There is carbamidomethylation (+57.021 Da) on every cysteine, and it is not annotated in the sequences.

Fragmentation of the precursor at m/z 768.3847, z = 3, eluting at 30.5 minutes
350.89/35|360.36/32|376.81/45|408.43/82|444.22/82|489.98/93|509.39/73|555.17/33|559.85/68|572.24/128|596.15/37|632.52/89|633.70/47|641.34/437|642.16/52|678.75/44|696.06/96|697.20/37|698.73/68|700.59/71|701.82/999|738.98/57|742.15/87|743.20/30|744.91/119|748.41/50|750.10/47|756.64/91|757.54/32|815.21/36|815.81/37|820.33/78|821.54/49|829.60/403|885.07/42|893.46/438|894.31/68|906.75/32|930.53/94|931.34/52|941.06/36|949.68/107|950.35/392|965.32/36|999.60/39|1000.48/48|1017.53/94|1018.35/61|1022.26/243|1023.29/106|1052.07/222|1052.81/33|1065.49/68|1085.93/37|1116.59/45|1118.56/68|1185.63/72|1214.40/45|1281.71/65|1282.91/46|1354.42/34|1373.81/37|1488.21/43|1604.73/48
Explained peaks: 444.22 = y4 | 572.24 = y5 | 700.59 = y6 | 350.89 = y6^2 | 408.43 = y7^2 | 1017.53 = y9 | 1118.56 = y10 | 559.85 = y10^2 | 1281.71 = y11 | 641.34 = y11^2 | 829.60 = y14^2 | 893.46 = y15^2 | 950.35 = y16^2 | 1052.07 = y18^2 | 701.82 = y18^3 | 1116.59 = y19^2 | 1022.26 = b9 | 1185.63 = b10 | 1373.81 = b12 | 632.52 = y11-H2O^2 | 696.06 = y18-H2O^3 or y18-NH3^3 | 744.91 = b13^2 or y19^3 | 930.53 = y8 or b16^2 | 1018.35 = y9 13C | 1023.29 = b9 13C
Plausible peptides:
* AEGFIKNFDYTSDDKQGVIR (prob. 99%)
Precursor mass error: +4.0 ppm
Explained intensity: 70%
Backbone bonds with an ion: 13 of 19
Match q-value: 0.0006
Organism: Trichococcus patagoniensis
Measured neutral mass: 2302.132 Da
Order not shown by the fragments: G3-F4, N7-D9, G17-R20

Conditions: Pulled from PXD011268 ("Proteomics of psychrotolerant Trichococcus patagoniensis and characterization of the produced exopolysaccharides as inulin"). Sample organism: Trichococcus patagoniensis. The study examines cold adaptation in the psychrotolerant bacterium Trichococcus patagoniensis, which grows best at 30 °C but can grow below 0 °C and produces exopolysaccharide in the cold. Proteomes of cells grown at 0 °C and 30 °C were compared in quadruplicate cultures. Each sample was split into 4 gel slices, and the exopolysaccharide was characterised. Sample details: strain: DSM 18806T; material: cells; treatment: growth at 0 °C; extract: French press lysate, in-gel tryptic digest; fraction: gel slice d. Enzyme: trypsin. The peptide ions were fragmented by CID; the mass spectrometer was LTQ Orbitrap. The fragment scans are low resolution (about ±0.5 m/z).